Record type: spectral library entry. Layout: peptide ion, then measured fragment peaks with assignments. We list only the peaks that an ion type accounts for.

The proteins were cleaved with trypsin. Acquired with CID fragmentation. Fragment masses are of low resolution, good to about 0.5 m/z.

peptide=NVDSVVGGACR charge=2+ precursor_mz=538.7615
MZ=186.03|INT=14 (a2), MZ=214.01|INT=17 (b2), MZ=278.06|INT=14 (y2), MZ=389.01|INT=18 (y4-NH3), MZ=406.01|INT=15 (y4),
MZ=463.10|INT=44 (y5), MZ=464.03|INT=13 (y5 M+1), MZ=497.11|INT=42 (b5-H2O), MZ=515.24|INT=36 (b5), MZ=529.31|INT=100 (precursor-H2O++),
MZ=562.17|INT=64 (y6), MZ=563.00|INT=27 (y6 M+1), MZ=614.13|INT=36 (b6), MZ=661.25|INT=16 (y7), MZ=748.30|INT=14 (y8),
MZ=863.24|INT=94 (y9), MZ=864.35|INT=32 (y9 M+1)
Assignment confidence: very strong